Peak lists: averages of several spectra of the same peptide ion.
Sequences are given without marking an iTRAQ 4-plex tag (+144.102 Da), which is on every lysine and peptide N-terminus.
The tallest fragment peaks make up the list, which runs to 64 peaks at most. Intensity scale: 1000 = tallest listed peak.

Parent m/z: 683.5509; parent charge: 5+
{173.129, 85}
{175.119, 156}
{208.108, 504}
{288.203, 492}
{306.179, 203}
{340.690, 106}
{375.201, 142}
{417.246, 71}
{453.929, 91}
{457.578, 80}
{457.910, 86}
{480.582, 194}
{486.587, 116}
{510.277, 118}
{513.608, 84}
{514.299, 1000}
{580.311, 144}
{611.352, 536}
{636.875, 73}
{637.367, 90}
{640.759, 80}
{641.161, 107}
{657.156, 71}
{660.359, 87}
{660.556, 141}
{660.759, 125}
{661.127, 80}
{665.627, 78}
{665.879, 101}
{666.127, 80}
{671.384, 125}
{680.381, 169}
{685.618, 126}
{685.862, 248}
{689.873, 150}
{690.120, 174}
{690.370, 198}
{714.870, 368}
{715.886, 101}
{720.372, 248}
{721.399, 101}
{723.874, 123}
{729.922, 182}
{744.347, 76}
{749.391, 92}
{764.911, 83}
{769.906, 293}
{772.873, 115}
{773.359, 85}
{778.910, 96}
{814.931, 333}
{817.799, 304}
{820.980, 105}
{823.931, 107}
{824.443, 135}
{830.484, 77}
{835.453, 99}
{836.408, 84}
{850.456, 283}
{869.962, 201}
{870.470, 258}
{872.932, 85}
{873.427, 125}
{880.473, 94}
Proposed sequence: MRGIS[Phospho]KSLESVLSLGPRPTGGGSS[Phospho]PPELR
Confidence: toss-up
Other candidates: MRGISKS[Phospho]LESVLSLGPRPTGGGSS[Phospho]PPELR (toss-up)
The site of the modification is ambiguous.
Species: Mus musculus
Identified fragments, assuming the first:
| m/z | ion |
|---|---|
| 175.12 | y1 |
| 288.20 | y2 |
| 306.18 | y5 2+ |
| 340.69 | y6-H3PO4 2+ |
| 417.25 | y3 |
| 457.58 | b9 3+ |
| 457.91 | b9 3+ 13C |
| 486.59 | b10 3+ |
| 514.30 | y4 |
| 611.35 | y5 |
| 636.88 | b9-H3PO4 2+ |
| 637.37 | b9-H3PO4 2+ 13C |
| 671.38 | b5-H3PO4 |
| 680.38 | y6-H3PO4 |
| 685.86 | b9 2+ |
| 720.37 | b10-H2O 2+ |
| 723.87 | y15-H3PO4 2+ |
| 729.92 | b11-H3PO4 2+ |
| 769.91 | b11-H2O 2+ |
| 772.87 | y15 2+ |
| 778.91 | b11 2+ |
| 823.93 | y17-H3PO4 2+ |
| 824.44 | y17-H3PO4 2+ 13C |
| 835.45 | b12 2+ |
| 850.46 | b22 3+ |
| 869.96 | b13-H2O 2+ |
| 870.47 | b13-H2O 2+ 13C |
| 880.47 | y18-H3PO4 2+ |

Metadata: This one is from Mus musculus. Tandem mass spectra were obtained by HCD.